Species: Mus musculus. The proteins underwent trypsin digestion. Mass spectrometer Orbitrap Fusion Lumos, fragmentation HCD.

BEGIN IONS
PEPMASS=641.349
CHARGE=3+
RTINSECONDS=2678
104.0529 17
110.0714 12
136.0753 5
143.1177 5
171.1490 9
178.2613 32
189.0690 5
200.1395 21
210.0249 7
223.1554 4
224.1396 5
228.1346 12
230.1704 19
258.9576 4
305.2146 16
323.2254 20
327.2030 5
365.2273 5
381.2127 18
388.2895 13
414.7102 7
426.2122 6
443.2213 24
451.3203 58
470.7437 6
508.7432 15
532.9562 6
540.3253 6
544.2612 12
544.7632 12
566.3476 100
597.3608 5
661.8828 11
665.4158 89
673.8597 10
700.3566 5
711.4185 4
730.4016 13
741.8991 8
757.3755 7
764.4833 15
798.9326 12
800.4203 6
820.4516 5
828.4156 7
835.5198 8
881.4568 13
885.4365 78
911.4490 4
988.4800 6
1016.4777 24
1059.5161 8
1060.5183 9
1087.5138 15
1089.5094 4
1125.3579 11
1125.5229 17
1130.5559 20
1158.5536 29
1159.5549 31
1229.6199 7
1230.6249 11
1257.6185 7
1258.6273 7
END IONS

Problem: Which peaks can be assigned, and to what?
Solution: 451.3203: y1 +K[TMTpro]; 566.3476: y2 +D; 665.4158: y3 +V; 764.4833: y4 +V; 835.5198: y5 +A; 540.3253: b5; 700.3566: b6 +C[Carbamidomethyl]; 757.3755: b7 +G; 828.4156: b8 +A; 414.7102: b8²⁺; 885.4365: b9 +G; 443.2213: b9²⁺; 1016.4777: b10 +M; 508.7432: b10²⁺; 1087.5138: b11 +A; 544.2612: b11²⁺; 1158.5536: b12 +A; 1257.6185: b13 +V; 800.4203: a8; 988.4800: a10; 1059.5161: a11; 1130.5559: a12; 1229.6199: a13; 189.0690: internal GM; 104.0529: imm(M); 305.2146: whole tag; 544.7632: b11²⁺ isotope; 1060.5183: a11 isotope; 1159.5549: b12 isotope; 1258.6273: b13 isotope

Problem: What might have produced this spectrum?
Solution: RAAQLC[Carbamidomethyl]GAGMAAVVDK[TMTpro]
Estimated confidence: confident

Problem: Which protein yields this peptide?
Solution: Hexokinase-2 (Hk2, O08528), residues 829 to 844.

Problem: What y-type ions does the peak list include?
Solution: y1, y2, y3, y4 and y5.